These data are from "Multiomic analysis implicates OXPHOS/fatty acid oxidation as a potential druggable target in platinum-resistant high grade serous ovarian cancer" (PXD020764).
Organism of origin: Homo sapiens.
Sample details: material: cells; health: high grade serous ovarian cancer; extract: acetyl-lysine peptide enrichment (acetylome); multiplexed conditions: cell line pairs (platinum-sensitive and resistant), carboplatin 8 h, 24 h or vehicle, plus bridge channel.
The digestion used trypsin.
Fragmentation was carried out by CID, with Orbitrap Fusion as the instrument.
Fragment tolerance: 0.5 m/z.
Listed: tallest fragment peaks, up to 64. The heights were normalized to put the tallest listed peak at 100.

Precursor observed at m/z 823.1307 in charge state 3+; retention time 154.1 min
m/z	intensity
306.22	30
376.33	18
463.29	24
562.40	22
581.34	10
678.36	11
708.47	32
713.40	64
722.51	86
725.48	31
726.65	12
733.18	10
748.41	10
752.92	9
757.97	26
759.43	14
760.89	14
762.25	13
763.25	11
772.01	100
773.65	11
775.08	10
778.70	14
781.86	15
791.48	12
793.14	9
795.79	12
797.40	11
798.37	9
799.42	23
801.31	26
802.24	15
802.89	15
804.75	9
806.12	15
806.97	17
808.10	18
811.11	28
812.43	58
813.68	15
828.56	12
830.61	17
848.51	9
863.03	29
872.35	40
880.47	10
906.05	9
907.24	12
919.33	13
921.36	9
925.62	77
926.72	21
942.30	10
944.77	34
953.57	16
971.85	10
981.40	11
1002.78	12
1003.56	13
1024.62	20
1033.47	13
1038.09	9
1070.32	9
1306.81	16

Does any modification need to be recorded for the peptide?
The answer is yes: a TMT 6/10/11-plex tag on the N-terminus and a TMT 6/10/11-plex tag on K17.

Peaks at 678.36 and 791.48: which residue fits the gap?
Between the peaks lies a gap of 113.12, matching leucine or isoleucine (L/I), for which the residue mass is 113.08.

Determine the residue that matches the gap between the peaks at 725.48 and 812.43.
gap=86.95; residue=serine (S); residue mass=87.03

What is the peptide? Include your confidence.
[TMT6plex]-VSVYLQNWSHVLSYVSK[TMT6plex], probability 99%

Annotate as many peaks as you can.
772.01 b(11)(2+)
722.51 b(10)(2+)
925.62 y(6)
713.40 b(10)-H2O(2+) or y(16)(3+)
812.43 y(5)
872.35 b(13)(2+)
944.77 b(14)-H2O(2+)
708.47 y(4)-NH3
725.48 y(4)
863.03 b(13)-H2O(2+)
463.29 y(2)
562.40 y(3)
926.72 y(6) 13C
1024.62 y(7)
376.33 y(1)
953.57 b(14)(2+)
1306.81 b(9)
828.56 b(12)(2+)
791.48 b(5)
726.65 y(4) 13C
678.36 b(4)
775.08 y(11)(2+)
581.34 y(8)(2+)
1070.32 y(16)(2+)

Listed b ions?
b4, b5, b9, b10, b11, b12, b13 and b14.

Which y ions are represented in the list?
y1, y2, y3, y4, y5, y6, y7, y8, y11 and y16.

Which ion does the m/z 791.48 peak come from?
m/z 791.48 = b(5); the first 5 residues (VSVYL), charge 1+.